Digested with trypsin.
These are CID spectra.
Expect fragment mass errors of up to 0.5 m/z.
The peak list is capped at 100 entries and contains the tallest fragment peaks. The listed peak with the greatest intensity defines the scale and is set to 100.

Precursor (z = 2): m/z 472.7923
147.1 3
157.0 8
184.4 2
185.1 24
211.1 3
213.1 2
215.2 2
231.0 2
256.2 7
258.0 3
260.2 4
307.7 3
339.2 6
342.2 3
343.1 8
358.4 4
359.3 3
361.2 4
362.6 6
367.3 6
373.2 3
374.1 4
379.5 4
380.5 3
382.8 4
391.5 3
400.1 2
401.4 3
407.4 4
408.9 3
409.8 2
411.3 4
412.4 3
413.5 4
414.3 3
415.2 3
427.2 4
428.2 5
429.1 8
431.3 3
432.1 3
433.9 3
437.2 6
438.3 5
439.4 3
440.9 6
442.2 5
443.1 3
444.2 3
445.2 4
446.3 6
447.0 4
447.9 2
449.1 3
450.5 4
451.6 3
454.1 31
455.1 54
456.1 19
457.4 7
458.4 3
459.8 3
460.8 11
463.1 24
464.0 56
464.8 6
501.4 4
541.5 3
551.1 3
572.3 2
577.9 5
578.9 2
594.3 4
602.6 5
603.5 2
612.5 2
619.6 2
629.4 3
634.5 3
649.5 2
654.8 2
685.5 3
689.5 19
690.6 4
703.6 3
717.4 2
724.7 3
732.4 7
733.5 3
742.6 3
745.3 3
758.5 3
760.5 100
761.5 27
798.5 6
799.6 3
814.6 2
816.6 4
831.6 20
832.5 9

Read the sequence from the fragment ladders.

The precursor appears at m/z 472.7923 with charge 2+; its neutral mass is 943.570 Da.

For the y series, read from the C-terminus and start from water plus a proton (19.018):
y1 147.1: +128.1 = K/Q
y2 260.2: +113.1 = L/I
y4 501.4: +241.2 = a gap that could be K/Q + L/I
y6 689.5: +188.1 = a gap that could be G + M, or S + T
y7 760.5: +71.0 = A
y8 831.6: +71.1 = A
From: last y ion; to: whole peptide (MH+); difference: 113.0 = L/I

b-ion ladder, read starting at the N-terminus, from a single proton (1.007):
b2 185.1: +184.1 = a gap that could be A + L/I, or P + S
b3 256.2: +71.1 = A
b4 343.1: +86.9 = S
b6 572.3: +229.2 = a gap that could be D + N, or K/Q + T
b7 685.5: +113.2 = L/I
b8 798.5: +113.0 = L/I
The gap from the last b ion to the whole peptide (MH+, less water) is 128.1, which corresponds to K/Q

b 343.1 plus y 501.4 differs from the neutral mass plus two protons by 101.1 = T
b 572.3 plus y 501.4 differs from the neutral mass plus two protons by 128.1 = K/Q

The spectrum is assigned to IAASTQILK, calculated mass 943.570 Da. The ladders do not distinguish L from I or K from Q.

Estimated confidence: confident, 99%
Peak identities: [(147.1, "y1"), (260.2, "y2"), (501.4, "y4"), (689.5, "y6"), (760.5, "y7"), (831.6, "y8"), (185.1, "b2"), (256.2, "b3"), (343.1, "b4"), (572.3, "b6"), (685.5, "b7"), (798.5, "b8"), (464.0, "precursor-H2O^2"), (690.6, "y6 M+1"), (761.5, "y7 M+1"), (799.6, "b8 M+1"), (832.5, "y8 M+1")]